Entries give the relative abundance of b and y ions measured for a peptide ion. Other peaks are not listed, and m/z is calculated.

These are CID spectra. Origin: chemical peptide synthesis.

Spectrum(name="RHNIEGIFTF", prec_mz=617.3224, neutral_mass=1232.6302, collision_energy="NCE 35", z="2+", data={267.13: (12, "y2"), 294.17: (3, "b2"), 354.18: (2, "b6 2+"), 408.21: (2, "b3"), 410.72: (6, "b7 2+"), 414.20: (9, "y3"), 484.26: (15, "b8 2+"), 521.29: (15, "b4"), 527.29: (4, "y4"), 534.78: (100, "b9 2+"), 539.27: (2, "y9 2+"), 584.31: (3, "y5"), 650.34: (7, "b5"), 707.36: (4, "b6"), 713.35: (3, "y6"), 820.44: (32, "b7"), 940.48: (12, "y8"), 967.51: (20, "b8"), 1068.56: (5, "b9")})

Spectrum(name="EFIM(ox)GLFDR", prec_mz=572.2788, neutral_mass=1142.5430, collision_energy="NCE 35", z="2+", data={175.12: (4, "y1"), 277.12: (8, "b2"), 290.15: (26, "y2"), 377.68: (13, "y6 2+"), 390.20: (4, "b3"), 434.22: (52, "y7 2+"), 437.21: (100, "y3"), 507.76: (5, "y8 2+"), 537.24: (6, "b4"), 550.30: (10, "y4"), 607.32: (97, "y5"), 707.34: (8, "b6"), 754.36: (57, "y6"), 854.41: (3, "b7"), 867.44: (17, "y7"), 969.44: (3, "b8"), 1014.51: (12, "y8")})

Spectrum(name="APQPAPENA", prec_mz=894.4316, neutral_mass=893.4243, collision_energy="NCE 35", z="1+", data={297.16: (3, "b3"), 394.21: (3, "b4"), 430.19: (50, "y4"), 465.25: (27, "b5"), 501.23: (5, "y5"), 598.28: (100, "y6"), 691.34: (11, "b7"), 726.34: (13, "y7"), 805.38: (11, "b8"), 823.39: (6, "y8")})

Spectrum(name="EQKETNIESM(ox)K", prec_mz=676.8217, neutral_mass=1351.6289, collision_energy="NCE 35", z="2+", data={381.18: (40, "y3"), 510.22: (60, "y4"), 530.25: (10, "b9 2+"), 548.27: (70, "y9 2+"), 603.77: (80, "b10 2+"), 612.30: (90, "y10 2+"), 623.31: (50, "y5"), 737.35: (40, "y6"), 838.40: (80, "y7"), 843.42: (20, "b7"), 967.44: (100, "y8"), 972.46: (10, "b8"), 1095.54: (30, "y9"), 1206.53: (10, "b10")})

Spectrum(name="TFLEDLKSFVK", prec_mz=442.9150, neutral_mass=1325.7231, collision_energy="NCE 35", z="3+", data={249.12: (14, "b2"), 361.23: (32, "y6 2+"), 362.21: (2, "b3"), 418.75: (2, "y7 2+"), 424.23: (1, "b7 2+"), 480.28: (2, "y4"), 483.27: (7, "y8 2+"), 539.81: (100, "y9 2+"), 606.28: (6, "b5"), 613.34: (11, "y10 2+")})

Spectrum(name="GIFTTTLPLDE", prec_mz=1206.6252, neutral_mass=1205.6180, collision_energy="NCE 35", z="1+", data={473.22: (42, "y4"), 586.31: (19, "y5"), 621.32: (9, "b6"), 687.36: (10, "y6"), 734.41: (90, "b7"), 788.40: (6, "y7"), 831.46: (12, "b8"), 889.45: (9, "y8"), 944.55: (13, "b9"), 1036.52: (12, "y9"), 1059.57: (100, "b10"), 1149.60: (3, "y10")})

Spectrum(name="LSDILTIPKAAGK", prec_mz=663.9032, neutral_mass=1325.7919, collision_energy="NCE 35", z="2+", data={201.12: (2, "b2"), 204.13: (2, "y2"), 275.17: (2, "y3"), 316.15: (26, "b3"), 346.21: (5, "y4"), 393.25: (1, "y8 2+"), 429.23: (25, "b4"), 449.79: (7, "y9 2+"), 474.30: (2, "y5"), 506.33: (19, "y10 2+"), 526.82: (2, "b10 2+"), 542.32: (15, "b5"), 562.34: (2, "b11 2+"), 563.85: (22, "y11 2+"), 571.36: (89, "y6"), 590.85: (2, "b12 2+"), 607.36: (18, "y12 2+"), 643.37: (9, "b6"), 684.44: (30, "y7"), 756.45: (7, "b7"), 785.49: (100, "y8"), 898.57: (70, "y9"), 1011.66: (11, "y10"), 1052.64: (4, "b10"), 1123.67: (5, "b11"), 1126.68: (3, "y11"), 1180.69: (4, "b12")})

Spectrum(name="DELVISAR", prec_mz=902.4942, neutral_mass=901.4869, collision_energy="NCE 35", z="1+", data={333.19: (1, "y3"), 358.16: (12, "b3"), 446.27: (2, "y4"), 457.23: (9, "b4"), 545.34: (2, "y5"), 570.31: (2, "b5"), 657.35: (1, "b6"), 658.42: (40, "y6"), 787.47: (100, "y7")})

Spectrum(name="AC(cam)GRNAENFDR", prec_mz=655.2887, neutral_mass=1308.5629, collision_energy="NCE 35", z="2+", data={232.08: (4, "b2"), 290.15: (2, "y2"), 437.21: (8, "y3"), 445.20: (9, "b4"), 510.72: (2, "b9 2+"), 511.24: (6, "y8 2+"), 539.75: (20, "y9 2+"), 551.26: (50, "y4"), 559.24: (9, "b5"), 568.23: (4, "b10 2+"), 619.77: (5, "y10 2+"), 630.28: (10, "b6"), 680.30: (10, "y5"), 751.34: (12, "y6"), 759.32: (46, "b7"), 865.38: (25, "y7"), 873.36: (12, "b8"), 1020.43: (8, "b9"), 1021.48: (2, "y8"), 1135.46: (100, "b10")})

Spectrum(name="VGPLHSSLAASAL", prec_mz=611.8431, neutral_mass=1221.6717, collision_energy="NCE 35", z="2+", data={203.14: (9, "y2"), 290.17: (15, "y3"), 339.68: (3, "b7 2+"), 361.21: (8, "y4"), 396.22: (2, "b8 2+"), 431.74: (6, "b9 2+"), 432.25: (11, "y5"), 467.26: (23, "b10 2+"), 485.27: (2, "y10 2+"), 504.29: (11, "b5"), 510.78: (46, "b11 2+"), 533.80: (15, "y11 2+"), 545.33: (12, "y6"), 546.30: (100, "b12 2+"), 562.31: (8, "y12 2+"), 591.32: (8, "b6"), 678.36: (5, "b7"), 719.39: (5, "y8"), 791.44: (37, "b8"), 856.45: (3, "y9"), 862.48: (38, "b9"), 933.52: (80, "b10"), 1020.55: (25, "b11"), 1091.58: (5, "b12")})

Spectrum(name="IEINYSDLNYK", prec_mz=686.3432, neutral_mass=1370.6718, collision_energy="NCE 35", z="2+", data={243.13: (44, "b2"), 310.18: (8, "y2"), 356.22: (11, "b3"), 424.22: (14, "y3"), 470.26: (10, "b4"), 537.30: (12, "y4"), 565.28: (45, "y9 2+"), 629.80: (5, "y10 2+"), 633.32: (29, "b5"), 652.33: (20, "y5"), 720.36: (3, "b6"), 739.36: (90, "y6"), 835.38: (6, "b7"), 902.43: (52, "y7"), 948.47: (7, "b8"), 1016.47: (79, "y8"), 1062.51: (6, "b9"), 1129.55: (100, "y9"), 1225.57: (5, "b10"), 1258.59: (5, "y10")})

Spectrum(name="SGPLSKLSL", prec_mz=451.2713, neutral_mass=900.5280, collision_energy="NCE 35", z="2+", data={132.10: (1, "y1"), 219.13: (6, "y2"), 242.11: (3, "b3"), 355.20: (5, "b4"), 379.24: (100, "y7 2+"), 385.72: (3, "b8 2+"), 407.76: (4, "y8 2+"), 442.23: (12, "b5"), 460.31: (6, "y4"), 547.34: (16, "y5"), 570.32: (2, "b6"), 660.43: (3, "y6"), 683.41: (10, "b7"), 757.48: (2, "y7"), 770.44: (11, "b8")})

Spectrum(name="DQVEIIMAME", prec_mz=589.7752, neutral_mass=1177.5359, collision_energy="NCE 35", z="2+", data={244.09: (69, "b2"), 343.16: (46, "b3"), 472.20: (38, "b4"), 481.18: (69, "y4"), 698.37: (46, "b6"), 707.35: (23, "y6"), 836.39: (85, "y7"), 900.45: (8, "b8"), 935.46: (100, "y8"), 1031.49: (46, "b9")})

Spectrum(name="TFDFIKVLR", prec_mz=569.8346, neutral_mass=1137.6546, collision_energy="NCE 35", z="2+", data={175.12: (14, "y1"), 249.12: (23, "b2"), 258.19: (3, "y4 2+"), 288.20: (18, "y2"), 314.73: (3, "y5 2+"), 364.15: (43, "b3"), 387.27: (41, "y3"), 388.26: (41, "y6 2+"), 426.24: (4, "b7 2+"), 445.78: (100, "y7 2+"), 482.78: (18, "b8 2+"), 511.22: (21, "b4"), 515.37: (76, "y4"), 519.31: (51, "y8 2+")})